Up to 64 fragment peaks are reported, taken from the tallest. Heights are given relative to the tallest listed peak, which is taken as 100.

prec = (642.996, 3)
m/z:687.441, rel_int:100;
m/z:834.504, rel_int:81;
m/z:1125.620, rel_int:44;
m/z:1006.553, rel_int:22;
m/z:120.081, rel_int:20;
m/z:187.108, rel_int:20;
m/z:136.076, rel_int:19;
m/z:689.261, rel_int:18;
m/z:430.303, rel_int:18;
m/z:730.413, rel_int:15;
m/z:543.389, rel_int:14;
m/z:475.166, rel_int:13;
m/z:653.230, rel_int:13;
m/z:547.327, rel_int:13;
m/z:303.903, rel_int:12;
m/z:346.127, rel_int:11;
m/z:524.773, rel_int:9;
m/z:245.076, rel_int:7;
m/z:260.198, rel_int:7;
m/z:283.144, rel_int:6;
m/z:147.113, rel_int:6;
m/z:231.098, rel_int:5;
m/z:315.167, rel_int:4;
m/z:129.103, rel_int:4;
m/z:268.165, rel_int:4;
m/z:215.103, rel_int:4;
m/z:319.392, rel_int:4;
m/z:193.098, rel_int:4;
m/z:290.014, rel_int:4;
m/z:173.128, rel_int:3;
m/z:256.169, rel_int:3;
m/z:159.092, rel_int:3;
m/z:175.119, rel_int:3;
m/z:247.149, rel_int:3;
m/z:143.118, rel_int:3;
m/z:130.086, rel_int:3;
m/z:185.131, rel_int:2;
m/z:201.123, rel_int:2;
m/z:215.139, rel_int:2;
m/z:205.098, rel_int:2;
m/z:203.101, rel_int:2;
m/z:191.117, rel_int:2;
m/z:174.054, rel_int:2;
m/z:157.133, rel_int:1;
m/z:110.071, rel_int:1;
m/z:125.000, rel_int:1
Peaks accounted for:
147.113,y1+ +K
260.198,y2+ +L
430.303,y4+ +GI
543.389,y5+ +I
687.441,y7+ +GS
834.504,y8+ +F
1125.620,y11+ +AGY
215.103,b2+ +DV
689.261,b6+
129.103,y1-H2O+
130.086,y1-NH3+
187.108,a2+
173.128,int VT-CO
201.123,int VT
203.101,int TE-CO
205.098,int FG
231.098,int TE
245.076,int ED
315.167,int GSIG
346.127,int TED
475.166,int TEDE
120.081,F immonium
136.076,Y immonium
Putative IDs:
- DVTEDEIAGYFGSIGILK | 0.99
Mods: none; Molecular formula: C87H135N19O30; Intensity explained: 76%; Neutral mass: 1925.966 Da; Order not shown by the fragments: D1-V2, T3-E6, A8-Y10, G12-S13, G15-I16

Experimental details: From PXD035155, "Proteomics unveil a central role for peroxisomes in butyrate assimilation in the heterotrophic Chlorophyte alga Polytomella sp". The sample analysed here came from Polytomella sp. SAG 198.80. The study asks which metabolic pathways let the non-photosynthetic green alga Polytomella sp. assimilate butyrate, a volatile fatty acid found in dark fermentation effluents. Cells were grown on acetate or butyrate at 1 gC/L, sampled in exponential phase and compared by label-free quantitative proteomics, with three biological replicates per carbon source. Sample details: strain: SAG 198.80; material: cells; medium: HAP medium with acetate (1 gC/L); time: exponential growth phase. Digestion of the proteins employed trypsin. MS/MS acquired on Q Exactive HF.